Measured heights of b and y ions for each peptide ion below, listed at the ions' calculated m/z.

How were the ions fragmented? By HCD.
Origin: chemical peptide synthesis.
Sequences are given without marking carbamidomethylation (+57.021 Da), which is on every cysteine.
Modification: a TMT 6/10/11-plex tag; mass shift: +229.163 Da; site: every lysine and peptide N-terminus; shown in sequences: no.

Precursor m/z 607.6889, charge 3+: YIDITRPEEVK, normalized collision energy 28
376.276|9% "y1"
393.234|8% "b1"
415.745|9% "y5++"
475.344|12% "y2"
496.292|28% "b6++"
544.319|4% "y7++"
600.861|100% "y8++"
604.387|12% "y3"
609.340|8% "b8++"
621.345|65% "b3"
658.375|4% "y9++"
673.861|5% "b9++"
714.917|7% "y10++"
733.429|4% "y4"
734.429|7% "b4"
830.482|23% "y5"

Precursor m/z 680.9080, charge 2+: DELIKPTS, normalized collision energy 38
207.098|1% "y2"
304.150|9% "y3"
345.197|27% "b1"
474.240|39% "b2"
529.337|100% "b5++"
577.863|4% "b6++"
587.324|48% "b3"
628.387|19% "b7++"
661.408|35% "y4"
700.408|46% "b4"
774.492|10% "y5"
887.576|9% "y6"
1016.619|6% "y7"
1057.666|4% "b5"

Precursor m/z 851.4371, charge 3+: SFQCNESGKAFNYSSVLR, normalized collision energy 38
175.119|100% "y1"
288.203|20% "y2"
317.202|49% "b1"
387.271|5% "y3"
464.271|30% "b2"
474.303|9% "y4"
561.336|18% "y5"
592.329|36% "b3"
707.406|6% "y10++"
724.399|17% "y6"
735.917|10% "y11++"
748.882|25% "b9++"
752.360|15% "b4"
779.433|29% "y12++"
784.401|23% "b10++"
838.442|22% "y7"
843.954|14% "y13++"
857.935|18% "b11++"
866.403|17% "b5"
900.976|13% "y14++"
914.956|21% "b12++"
980.991|12% "y15++"
985.510|17% "y8"
995.445|20% "b6"
996.488|12% "b13++"
1040.004|13% "b14++"
1045.020|9% "y16++"
1056.547|25% "y9"
1082.477|7% "b7"
1083.520|14% "b15++"
1118.555|9% "y17++"
1133.054|7% "b16++"
1139.499|4% "b8"
1189.596|20% "b17++"
1470.827|3% "y11"

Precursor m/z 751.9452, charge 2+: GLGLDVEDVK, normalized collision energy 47
287.192|84% "b1"
376.276|49% "y1"
400.276|39% "b2"
457.297|58% "b3"
475.344|63% "y2"
570.381|20% "b4"
590.371|13% "y3"
685.408|100% "b5"
719.414|9% "y4"
784.477|9% "b6"
818.482|6% "y5"
913.519|7% "b7"
933.509|2% "y6"
1028.546|20% "b8"

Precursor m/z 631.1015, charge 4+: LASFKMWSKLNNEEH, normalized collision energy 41
156.077|100% "y1"
285.119|5% "y2"
343.254|12% "b1"
414.291|25% "b2"
501.323|6% "b3"
503.328|16% "b5++"
528.205|1% "y4"
568.849|9% "b6++"
589.691|10% "b9+++"
627.386|4% "b10+++"
648.392|7% "b4"
661.888|3% "b7++"
665.400|13% "b11+++"
703.415|9% "b12+++"
705.404|2% "b8++"
746.429|5% "b13+++"
789.443|4% "b14+++"

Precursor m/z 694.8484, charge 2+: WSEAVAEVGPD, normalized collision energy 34
231.098|100% "y2"
288.119|59% "y3"
387.187|9% "y4"
416.250|6% "b1"
503.282|5% "b2"
632.324|11% "b3"
703.361|34% "b4"
802.430|45% "b5"
873.467|38% "b6"
1002.509|81% "b7"
1101.578|26% "b8"
1158.599|23% "b9"

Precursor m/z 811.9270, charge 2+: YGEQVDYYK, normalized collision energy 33
376.276|62% "y1"
393.234|52% "b1"
450.255|16% "b2"
539.339|34% "y2"
579.298|44% "b3"
702.402|100% "y3"
707.356|34% "b4"
806.425|22% "b5"
817.429|37% "y4"
916.498|14% "y5"
921.452|75% "b6"
1044.556|12% "y6"
1084.515|15% "b7"
1173.599|4% "y7"
1230.620|18% "y8"
1247.578|9% "b8"

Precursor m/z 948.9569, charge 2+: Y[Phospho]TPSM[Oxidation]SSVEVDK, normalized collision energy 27
376.276|100% "y1"
473.200|27% "b1"
491.303|21% "y2"
574.248|41% "b2"
590.371|23% "y3"
662.337|3% "y10++"
712.861|4% "y11++"
719.414|17% "y4"
758.332|6% "b4"
818.482|7% "y5"
905.368|5% "b5"
905.514|7% "y6"
1139.582|3% "y8"
1178.500|4% "b8"
1307.543|8% "b9"
1323.666|21% "y10"
1406.611|9% "b10"
1424.714|11% "y11"
1521.638|29% "b11"

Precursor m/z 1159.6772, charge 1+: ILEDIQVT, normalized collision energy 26
343.254|11% "b1"
456.338|12% "b2"
585.381|17% "b3"
700.408|67% "b4"
813.492|54% "b5"
817.430|2% "y7"
941.551|85% "b6"
1040.619|100% "b7"

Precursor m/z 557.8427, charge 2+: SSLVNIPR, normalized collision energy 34
175.119|25% "y1"
272.172|41% "y2"
317.202|20% "b1"
385.256|8% "y3"
399.745|2% "y7++"
404.234|14% "b2"
499.299|11% "y4"
517.318|41% "b3"
598.367|10% "y5"
616.387|41% "b4"
711.451|7% "y6"
730.430|100% "b5"
798.483|19% "y7"
843.514|43% "b6"

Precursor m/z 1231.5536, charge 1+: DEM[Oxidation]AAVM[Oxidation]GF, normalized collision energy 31
166.086|2% "y1"
345.197|28% "b1"
370.143|5% "y3"
474.240|43% "b2"
621.275|31% "b3"
692.312|45% "b4"
763.349|100% "b5"
862.418|86% "b6"
1009.453|12% "b7"
1066.475|5% "b8"

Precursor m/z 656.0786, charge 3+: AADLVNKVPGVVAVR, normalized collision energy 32
175.119|27% "y1"
301.207|7% "b1"
345.224|2% "y3"
372.244|4% "b2"
487.271|37% "b3"
577.385|5% "y9++"
585.866|27% "b7++"
600.355|10% "b4"
634.406|14% "y10++"
635.400|100% "b8++"
683.940|3% "y11++"
697.436|47% "y7"
699.424|7% "b5"
712.437|6% "b10++"
740.482|35% "y12++"
761.971|11% "b11++"
796.504|4% "y8"
797.996|5% "y13++"
811.506|10% "b12++"
833.514|9% "y14++"
847.024|16% "b13++"
896.558|11% "b14++"